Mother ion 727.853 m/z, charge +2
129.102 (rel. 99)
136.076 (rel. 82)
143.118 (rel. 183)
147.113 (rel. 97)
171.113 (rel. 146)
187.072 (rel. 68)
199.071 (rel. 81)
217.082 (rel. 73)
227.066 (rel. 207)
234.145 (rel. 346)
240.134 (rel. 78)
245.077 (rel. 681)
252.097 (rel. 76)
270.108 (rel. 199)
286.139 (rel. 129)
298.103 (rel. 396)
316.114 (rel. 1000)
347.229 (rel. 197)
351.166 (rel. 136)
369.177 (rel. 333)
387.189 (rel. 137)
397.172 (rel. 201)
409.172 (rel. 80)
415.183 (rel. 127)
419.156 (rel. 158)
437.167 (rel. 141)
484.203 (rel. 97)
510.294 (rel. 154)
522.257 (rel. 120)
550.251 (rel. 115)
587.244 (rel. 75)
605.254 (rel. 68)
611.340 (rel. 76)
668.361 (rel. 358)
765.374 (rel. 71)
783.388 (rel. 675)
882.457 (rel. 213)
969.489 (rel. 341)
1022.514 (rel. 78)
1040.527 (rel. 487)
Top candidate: EDAVASVN[Deamidated]GTYISK [confident, 99%]
Elemental formula: C62H99N15O25
Monoisotopic mass: 1453.6937 Da
Intensity explained: 81%
Precursor neutral mass: 1453.691 Da
Labelled peaks: 129.102 = y1-H2O, 136.076 = immonium Y, 143.118 = int AV-CO, 147.113 = y1, 171.113 = int AV, 187.072 = int DA, 217.082 = a2, 227.066 = b2-H2O, 234.145 = y2, 245.077 = b2, 286.139 = int DAV, 298.103 = b3-H2O, 316.114 = b3, 347.229 = y3, 387.189 = a4, 397.172 = b4-H2O, 415.183 = b4, 437.167 = int N[Deamidated]GTY, 510.294 = y4, 611.340 = y5, 668.361 = y6, 765.374 = y7-H2O, 783.388 = y7, 882.457 = y8, 969.489 = y9, 1022.514 = y10-H2O, 1040.527 = y10

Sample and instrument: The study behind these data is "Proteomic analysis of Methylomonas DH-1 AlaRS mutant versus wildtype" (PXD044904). The sample is from Methylomonas sp. Protein digestion was performed with trypsin. The fragmentation method was HCD, and the measurements were made on Q Exactive Plus.